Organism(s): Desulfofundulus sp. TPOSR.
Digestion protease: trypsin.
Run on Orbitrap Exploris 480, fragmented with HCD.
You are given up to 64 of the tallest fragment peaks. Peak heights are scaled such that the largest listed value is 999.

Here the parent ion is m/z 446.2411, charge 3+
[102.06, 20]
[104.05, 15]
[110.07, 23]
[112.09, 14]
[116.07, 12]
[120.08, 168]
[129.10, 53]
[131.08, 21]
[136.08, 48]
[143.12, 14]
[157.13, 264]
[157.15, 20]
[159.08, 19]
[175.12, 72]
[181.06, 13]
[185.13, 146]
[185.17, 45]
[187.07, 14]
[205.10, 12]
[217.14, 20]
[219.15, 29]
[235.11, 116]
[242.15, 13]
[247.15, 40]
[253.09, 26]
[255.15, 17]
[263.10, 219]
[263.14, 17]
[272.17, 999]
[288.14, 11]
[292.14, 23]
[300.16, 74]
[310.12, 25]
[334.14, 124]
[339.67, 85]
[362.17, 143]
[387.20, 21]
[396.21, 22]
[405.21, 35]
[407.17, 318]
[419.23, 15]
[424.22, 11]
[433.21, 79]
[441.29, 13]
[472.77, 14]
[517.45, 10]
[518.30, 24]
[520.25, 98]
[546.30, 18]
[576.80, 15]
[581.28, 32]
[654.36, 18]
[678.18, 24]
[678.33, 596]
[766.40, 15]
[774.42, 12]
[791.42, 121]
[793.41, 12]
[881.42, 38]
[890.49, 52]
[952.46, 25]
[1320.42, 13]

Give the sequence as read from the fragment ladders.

Precursor m/z = 446.2411, charge = 3+, neutral mass = 1335.701 Da.

Starting from water plus a proton (19.018), the y series reads from the C-terminus:
y1 175.12: +156.10 = R
y2 272.17: +97.05 = P
y3 387.20: +115.03 = D
y5 581.28: +194.08 = a mass that would fit G + H
y6 678.33: +97.05 = P
y7 791.42: +113.09 = L/I
y8 890.49: +99.07 = V
From the end of the y ladder to the whole peptide (MH+): 446.22 = an unassigned stretch

From a start of one proton (1.007), the b ions read from the N-terminal end:
b2 185.13: +184.12 = a mass that would fit A + L/I
b3 300.16: +115.03 = D
b5 546.30: +246.14 = a mass that would fit F + V

Given the precursor mass, the b ion at 300.16 and the y ion at 890.49 break bonds that are 147.07 apart: F

Partial sequence: <gap 184.12>DFVLP<gap 194.08>DPR. L = Leu or Ile.

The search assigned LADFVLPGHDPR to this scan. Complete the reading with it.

Gap 184.12 -> LA (184.121)
Gap 194.08 -> GH (194.080)
Total: 1335.694 Da calculated, 1335.701 Da from the precursor.

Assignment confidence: 99%
Ions assigned: 175.12: y_1; 272.17: y_2; 387.20: y_3; 581.28: y_5; 678.33: y_6; 339.67: y_6++; 791.42: y_7; 396.21: y_7++; 890.49: y_8; 185.13: b_2; 300.16: b_3; 546.30: b_5; 255.15: y_2-NH3; 157.13: a_2; 518.30: a_5; 159.08: AD-CO internal; 187.07: AD internal; 219.15: FV-CO internal; 235.11: DF-CO internal; 247.15: FV internal; 253.09: HD internal; 263.10: DF internal; 292.14: PGH internal; 310.12: GHD internal; 334.14: ADF internal; 362.17: DFV internal; 407.17: PGHD internal; 433.21: ADFV internal; 110.07: immonium H; 112.09: immonium R-NH3; 120.08: immonium F